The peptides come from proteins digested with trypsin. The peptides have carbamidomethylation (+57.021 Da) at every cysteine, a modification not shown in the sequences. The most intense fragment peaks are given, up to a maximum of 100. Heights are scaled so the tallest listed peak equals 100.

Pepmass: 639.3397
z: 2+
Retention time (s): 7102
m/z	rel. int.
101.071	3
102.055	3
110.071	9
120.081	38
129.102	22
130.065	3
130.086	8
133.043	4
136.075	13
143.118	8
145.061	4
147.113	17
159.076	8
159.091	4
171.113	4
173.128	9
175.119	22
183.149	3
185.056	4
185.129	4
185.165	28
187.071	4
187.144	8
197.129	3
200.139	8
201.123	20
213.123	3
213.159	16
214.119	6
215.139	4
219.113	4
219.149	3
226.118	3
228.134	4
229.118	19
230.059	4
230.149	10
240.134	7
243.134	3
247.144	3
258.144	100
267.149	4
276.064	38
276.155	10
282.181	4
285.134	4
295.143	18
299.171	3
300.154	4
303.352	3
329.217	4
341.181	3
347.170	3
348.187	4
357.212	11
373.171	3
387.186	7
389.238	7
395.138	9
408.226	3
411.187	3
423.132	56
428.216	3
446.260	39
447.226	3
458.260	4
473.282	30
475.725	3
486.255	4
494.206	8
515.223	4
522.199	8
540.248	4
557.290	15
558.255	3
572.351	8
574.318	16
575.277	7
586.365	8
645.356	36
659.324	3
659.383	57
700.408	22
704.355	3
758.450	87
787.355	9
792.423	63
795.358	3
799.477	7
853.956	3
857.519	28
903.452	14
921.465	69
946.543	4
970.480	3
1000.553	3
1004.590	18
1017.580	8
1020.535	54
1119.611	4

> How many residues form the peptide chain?
Its length is 12 residues.

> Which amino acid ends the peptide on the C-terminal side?
Lysine, K.

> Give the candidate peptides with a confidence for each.
SGIVEFAQGLEK - high

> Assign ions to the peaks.
- y1 +K, 147.113
- y2 +E, 276.155
- y3 +L, 389.238
- y4 +G, 446.260
- y5 +Q, 574.318
- y6 +A, 645.356
- y7 +F, 792.423
- y8 +E, 921.465
- y9 +V, 1020.535
- b2 +SG, 145.061
- b3 +I, 258.144
- b4 +V, 357.212
- b5 +E, 486.255
- b7 +FA, 704.355
- y1-H2O, 129.102
- y1-NH3, 130.086
- y5-NH3, 557.290
- y8-H2O, 903.452
- b3-H2O, 240.134
- a3, 230.149
- a4, 329.217
- a5, 458.260
- int(QGL), 299.171
- int(GLE), 300.154
- int(FAQ), 347.170
- int(QGLE), 428.216
- int(VEFA), 447.226
- Q immonium, 101.071
- E immonium, 102.055
- F immonium, 120.081

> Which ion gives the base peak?
The peak at m/z 258.144 comes from b3, that is, the first 3 residues (SGI), charge 1+.

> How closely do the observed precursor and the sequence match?
The calculated m/z comes out at 639.3404, for an error of -1.1 ppm.

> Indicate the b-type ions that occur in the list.
b2, b3, b4, b5 and b7.